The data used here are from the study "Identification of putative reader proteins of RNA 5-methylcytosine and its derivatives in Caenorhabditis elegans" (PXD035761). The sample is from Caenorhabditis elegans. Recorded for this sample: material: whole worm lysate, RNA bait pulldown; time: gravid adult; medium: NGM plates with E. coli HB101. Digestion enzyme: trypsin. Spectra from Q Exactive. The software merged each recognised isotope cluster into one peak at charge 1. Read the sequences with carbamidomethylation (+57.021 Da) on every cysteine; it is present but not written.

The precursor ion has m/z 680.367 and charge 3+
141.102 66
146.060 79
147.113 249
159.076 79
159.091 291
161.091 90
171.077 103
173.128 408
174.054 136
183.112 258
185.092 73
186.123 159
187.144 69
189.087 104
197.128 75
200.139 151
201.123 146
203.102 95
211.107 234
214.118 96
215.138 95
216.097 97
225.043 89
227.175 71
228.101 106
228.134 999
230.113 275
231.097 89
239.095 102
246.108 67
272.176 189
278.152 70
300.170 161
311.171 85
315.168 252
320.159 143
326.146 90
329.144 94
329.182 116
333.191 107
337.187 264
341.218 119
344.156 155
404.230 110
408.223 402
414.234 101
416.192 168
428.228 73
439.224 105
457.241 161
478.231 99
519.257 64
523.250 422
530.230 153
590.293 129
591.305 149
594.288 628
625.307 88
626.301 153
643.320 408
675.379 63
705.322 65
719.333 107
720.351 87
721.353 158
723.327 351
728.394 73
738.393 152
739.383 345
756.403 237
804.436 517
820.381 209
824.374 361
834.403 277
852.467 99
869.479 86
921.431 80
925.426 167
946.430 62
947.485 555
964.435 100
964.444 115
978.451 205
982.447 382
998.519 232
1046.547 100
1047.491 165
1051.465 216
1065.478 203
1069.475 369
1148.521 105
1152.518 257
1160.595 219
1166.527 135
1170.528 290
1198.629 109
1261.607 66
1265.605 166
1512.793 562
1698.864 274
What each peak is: 804.436 -> y8, 998.519 -> y10, 1198.629 -> y12, 728.394 -> y15 2+, 1512.793 -> y16, 1698.864 -> y17, 228.134 -> b2, 341.218 -> b3, 591.305 -> y12-NH3 2+, 211.107 -> b2-NH3, 200.139 -> a2, 230.113 -> int(GAT), 315.168 -> int(GGSL), 329.182 -> int(ATGV), 159.091 -> immonium W
ID: LNLWGGSLSIGHPFGATGVR - 0.90
PTMs: none; Elemental formula: C93H143N27O25; Monoisotopic mass: 2038.0748 Da; Intensity explained: 23%; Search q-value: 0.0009; Source protein: Probable 3-ketoacyl-CoA thiolase (hadb-1, P34255); Location: 391-410; Protein's organism: Caenorhabditis elegans; Residues whose order the peaks leave open: L1-N2, G6-L8, S9-I10, G11-H12, P13-R20